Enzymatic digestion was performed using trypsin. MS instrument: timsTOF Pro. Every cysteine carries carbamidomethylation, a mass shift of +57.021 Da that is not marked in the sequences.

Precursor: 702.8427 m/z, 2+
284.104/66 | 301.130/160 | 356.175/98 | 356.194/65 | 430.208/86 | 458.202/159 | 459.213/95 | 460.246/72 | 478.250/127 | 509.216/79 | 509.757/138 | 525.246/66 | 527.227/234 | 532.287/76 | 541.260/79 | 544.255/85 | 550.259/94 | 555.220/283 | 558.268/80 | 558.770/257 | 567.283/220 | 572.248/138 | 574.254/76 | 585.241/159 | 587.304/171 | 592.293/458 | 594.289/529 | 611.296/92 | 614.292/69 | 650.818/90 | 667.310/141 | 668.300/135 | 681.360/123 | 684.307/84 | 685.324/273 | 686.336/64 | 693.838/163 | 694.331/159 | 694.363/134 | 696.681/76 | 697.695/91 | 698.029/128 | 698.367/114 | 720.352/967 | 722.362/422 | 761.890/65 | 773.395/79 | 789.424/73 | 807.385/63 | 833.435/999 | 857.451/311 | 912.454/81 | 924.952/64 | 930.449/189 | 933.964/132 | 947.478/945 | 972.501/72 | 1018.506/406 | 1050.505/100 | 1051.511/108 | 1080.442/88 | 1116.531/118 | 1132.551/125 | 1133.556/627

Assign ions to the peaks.
y7: 833.435
y6: 720.352
y8: 947.478
y9: 1133.556
y5: 592.293
b5-NH3: 555.220
b6: 685.324
y9-NH3 2+: 558.770
y9 2+: 567.283
y8-NH3: 930.449
parent-H2O 2+: 693.838
internal WN: 301.130
parent-NH3 2+: 694.331
b4: 458.202
b5: 572.248
b6-NH3: 668.300
y4: 478.250
y9-NH3: 1116.531
a4: 430.208
a5: 544.255
internal NLQ: 356.194

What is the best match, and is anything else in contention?
DGVWNLQNETTK [99%]

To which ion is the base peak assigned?
m/z 833.435 is labelled y7, which refers to the last 7 residues (LQNETTK), charge 1+.

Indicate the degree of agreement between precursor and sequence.
The calculated value is m/z 702.8413, and the resulting error is +1.9 ppm.

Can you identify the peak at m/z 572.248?
m/z 572.248 is due to b5, that is, the first 5 residues (DGVWN), charge 1+.

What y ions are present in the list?
y4, y5, y6, y7, y8 and y9.